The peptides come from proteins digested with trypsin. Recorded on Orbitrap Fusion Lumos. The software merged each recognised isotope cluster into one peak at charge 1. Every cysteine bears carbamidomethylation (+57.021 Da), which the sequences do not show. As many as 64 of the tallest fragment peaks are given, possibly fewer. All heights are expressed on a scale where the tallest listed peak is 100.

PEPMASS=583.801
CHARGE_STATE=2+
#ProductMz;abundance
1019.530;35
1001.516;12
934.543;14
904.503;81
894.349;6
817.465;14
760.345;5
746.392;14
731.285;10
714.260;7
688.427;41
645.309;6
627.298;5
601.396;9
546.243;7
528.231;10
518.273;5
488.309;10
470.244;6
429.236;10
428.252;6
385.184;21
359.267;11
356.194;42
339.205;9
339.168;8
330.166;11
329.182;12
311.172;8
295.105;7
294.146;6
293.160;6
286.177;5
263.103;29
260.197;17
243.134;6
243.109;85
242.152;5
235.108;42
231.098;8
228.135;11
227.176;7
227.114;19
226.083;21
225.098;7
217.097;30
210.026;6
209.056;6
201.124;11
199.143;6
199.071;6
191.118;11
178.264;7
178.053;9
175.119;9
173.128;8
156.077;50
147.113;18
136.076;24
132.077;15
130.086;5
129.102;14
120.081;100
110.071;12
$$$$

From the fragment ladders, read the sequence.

The 2+ precursor ion, m/z 583.801, has neutral mass 1165.587 Da.

y series from the C-terminal end, starting value H2O + H+ (19.018):
y1 147.113: +128.095 = K
y2 260.197: +113.084 = L/I
y3 359.267: +99.070 = V
y4 488.309: +129.042 = E
y5 601.396: +113.087 = L/I
y6 688.427: +87.031 = S
y7 817.465: +129.038 = E
y8 904.503: +87.038 = S
y9 1019.530: +115.027 = D
The last y ion falls 147.06 short of MH+, which corresponds to F

Spectrum assigned to FDSESLEVLK (calc. 1165.587 Da). Caveat: nothing in these steps tells L from I.

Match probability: 0.99
Assignments: 120.081 F immonium, 129.102 y1-H2O, 130.086 y1-NH3, 147.113 y1, 235.108 a2, 260.197 y2, 263.103 b2, 330.166 int(ESL), 359.267 y3, 429.236 int(SLEV), 488.309 y4, 601.396 y5, 688.427 y6, 817.465 y7, 904.503 y8, 1001.516 y9-H2O, 1019.530 y9